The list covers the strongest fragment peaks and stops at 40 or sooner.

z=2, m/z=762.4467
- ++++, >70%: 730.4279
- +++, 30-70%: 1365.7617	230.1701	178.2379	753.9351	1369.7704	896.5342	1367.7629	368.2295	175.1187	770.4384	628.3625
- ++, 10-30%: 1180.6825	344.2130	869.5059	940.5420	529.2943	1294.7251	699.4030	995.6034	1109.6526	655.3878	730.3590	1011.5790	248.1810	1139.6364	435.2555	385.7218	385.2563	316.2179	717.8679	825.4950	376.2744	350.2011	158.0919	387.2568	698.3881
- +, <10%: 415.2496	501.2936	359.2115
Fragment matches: 175.1187: y1, 385.2563: y3, 655.3878: y6, 825.4950: y8, 896.5342: y9, 995.6034: y10, 1109.6526: y11, 1180.6825: y12, 344.2130: b1, 415.2496: b2, 529.2943: b3, 628.3625: b4, 699.4030: b5, 770.4384: b6, 869.5059: b7, 940.5420: b8, 1011.5790: b9, 1139.6364: b10, 158.0919: y1-NH3, 368.2295: y3-NH3, 316.2179: a1, 387.2568: a2, 501.2936: a3, 753.9351: parent-NH3(2+), 230.1701: whole tag
Call: (+229.16)-NANVAAVAAQPLR
Match confidence: 0.99
PTMs: a TMT 6/10/11-plex tag on the N-terminus
Elemental formula: C63[13C]4H115N20[15N]O19
Theoretical neutral mass: 1522.8783 Da
Precursor mass error: +0.4 ppm
Share of listed intensity explained: 58%
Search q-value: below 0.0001
Source protein: Apolipoprotein E (NOP53, A0ABI7Y5R7)
Protein positions: 423-435
Taxon: Felis catus
Precursor neutral mass: 1522.879 Da
Residues whose order the peaks leave open: P11-L12

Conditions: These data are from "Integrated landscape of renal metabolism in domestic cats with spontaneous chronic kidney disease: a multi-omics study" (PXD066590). The sample was sourced from Felis catus. Sample conditions: material: kidney cortex. The proteins had been digested by trypsin. Source instrument: Orbitrap Fusion Lumos.